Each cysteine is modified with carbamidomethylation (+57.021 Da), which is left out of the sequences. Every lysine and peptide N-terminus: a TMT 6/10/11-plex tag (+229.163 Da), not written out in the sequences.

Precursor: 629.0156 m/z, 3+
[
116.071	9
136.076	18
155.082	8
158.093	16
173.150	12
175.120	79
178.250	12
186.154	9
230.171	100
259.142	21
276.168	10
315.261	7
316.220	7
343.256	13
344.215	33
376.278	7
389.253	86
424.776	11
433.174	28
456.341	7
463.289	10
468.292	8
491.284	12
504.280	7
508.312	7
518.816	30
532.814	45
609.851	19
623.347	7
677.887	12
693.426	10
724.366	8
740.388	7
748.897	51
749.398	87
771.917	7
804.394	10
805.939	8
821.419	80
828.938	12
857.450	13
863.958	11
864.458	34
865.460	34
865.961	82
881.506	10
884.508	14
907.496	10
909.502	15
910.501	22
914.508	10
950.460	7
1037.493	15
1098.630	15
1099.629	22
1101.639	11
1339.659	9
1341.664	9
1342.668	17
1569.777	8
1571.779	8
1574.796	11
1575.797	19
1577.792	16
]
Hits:
#1 NFKSEPGYDLTR (near certain, 99%)
Mods: only the fixed ones
Molecular formula: C79[13C]8H135N19[15N]2O25
Calculated monoisotopic mass: 1884.0147 Da
Precursor mass error: +5.4 ppm
Share of listed intensity explained: 58%
Backbone bonds with an ion: 11 of 11
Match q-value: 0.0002
Neutral mass: 1884.025 Da
Labelled peaks: immonium Y at 136.076, PG internal at 155.082, y1-NH3 at 158.093, y1 at 175.120, cleaved tag at 230.171, y2-NH3 at 259.142, y2 at 276.168, a1 at 316.220, b1 at 344.215, y3 at 389.253, b3++ at 424.776, PGYD internal at 433.174, a2 at 463.289, b4++ at 468.292, b2 at 491.284, y4 at 504.280, b5++ at 532.814, b7++ at 609.851, y6 at 724.366, b9-NH3++ at 740.388, b9++ at 748.897, b9++ iso1 at 749.398, y7-NH3 at 804.394, y7 at 821.419, y8 at 950.460, y9 at 1037.493

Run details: In terms of species, the sample is from Desulfitobacterium hafniense DCB-2. Recorded for this sample: strain: DCB-2; material: cells; extract: OFF-Gel peptide fraction; fraction: 07. Enzyme used for proteolysis: trypsin. How were the spectra acquired? On Orbitrap Fusion Lumos, using HCD.